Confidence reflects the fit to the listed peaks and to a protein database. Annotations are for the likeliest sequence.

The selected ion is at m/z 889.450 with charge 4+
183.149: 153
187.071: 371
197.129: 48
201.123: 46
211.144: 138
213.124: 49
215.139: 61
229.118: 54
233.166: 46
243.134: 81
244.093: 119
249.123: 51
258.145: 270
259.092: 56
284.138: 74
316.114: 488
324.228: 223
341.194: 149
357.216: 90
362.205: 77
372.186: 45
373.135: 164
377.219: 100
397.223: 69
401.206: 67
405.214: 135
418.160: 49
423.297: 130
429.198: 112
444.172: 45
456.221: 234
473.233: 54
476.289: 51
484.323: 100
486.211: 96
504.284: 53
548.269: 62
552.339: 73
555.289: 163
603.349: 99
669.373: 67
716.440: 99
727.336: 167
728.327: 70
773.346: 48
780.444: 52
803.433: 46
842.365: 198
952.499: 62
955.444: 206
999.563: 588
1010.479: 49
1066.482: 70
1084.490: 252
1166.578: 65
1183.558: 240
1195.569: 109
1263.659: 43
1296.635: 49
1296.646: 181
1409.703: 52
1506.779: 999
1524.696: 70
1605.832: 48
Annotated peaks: [(362.21, "y4"), (603.35, "y6 +LQ"), (716.44, "y7 +L"), (999.56, "y9 +PW"), (1263.66, "y11 +TY"), (669.37, "b6"), (1010.48, "b9 +PED"), (1195.57, "b11 +AN"), (201.12, "y2-NH3"), (258.15, "y3-NH3"), (473.23, "y5-NH3"), (504.28, "b5-H2O")]
Proposed sequence: LASLHFPEDANVNDILDQAEVTYPWLLQSGAK
Confidence: 90%
Formula: C161H244N40O51; Calculated monoisotopic mass: 3553.7729 Da; Share of listed intensity explained: 19%; Bond coverage: 8 of 31

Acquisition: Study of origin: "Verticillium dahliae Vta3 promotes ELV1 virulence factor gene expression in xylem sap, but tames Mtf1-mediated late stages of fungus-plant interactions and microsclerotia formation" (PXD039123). Sample origin: Verticillium dahliae JR2. Sample conditions: strain: JR2; material: mycelium; medium: potato dextrose medium; time: 5 days growth; extract: GFP-Trap pull-down eluate. The protein sample was treated with trypsin for digestion. The instrument was Q Exactive HF. Peaks come from MaxQuant's processed lists, in which most multiply charged fragments are given as 1+.